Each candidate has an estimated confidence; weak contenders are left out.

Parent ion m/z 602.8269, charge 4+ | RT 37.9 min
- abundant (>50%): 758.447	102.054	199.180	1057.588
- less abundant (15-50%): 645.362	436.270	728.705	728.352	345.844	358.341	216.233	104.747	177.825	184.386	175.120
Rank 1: IIYRYDVEGLEGELLENVKR (prob. 0.90)
Theoretical neutral mass: 2407.2747 Da
Explained intensity: 61%
Cleavages seen: 5 of 19
Source protein: Phosphoribosylformylglycinamidine synthase (CPZ25_008265, A0A4P9C7C1)
Residues: 38-57
Assignments: {"y1 +R": 175.120, "y5": 645.362, "y6 +L": 758.447, "y7^2+ +L": 436.270, "y9 +GE": 1057.588, "a2": 199.180, "imm E": 102.054}

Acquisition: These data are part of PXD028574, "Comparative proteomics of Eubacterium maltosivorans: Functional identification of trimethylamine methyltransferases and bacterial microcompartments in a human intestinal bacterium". Sample organism: Eubacterium maltosivorans. The sample: material: cells; medium: basal medium with 2.5 g/L peptone and 2.5 g/L yeast extract; time: late exponential phase. Cleavage enzyme: trypsin. How were the spectra acquired? On Orbitrap Exploris 480, using HCD.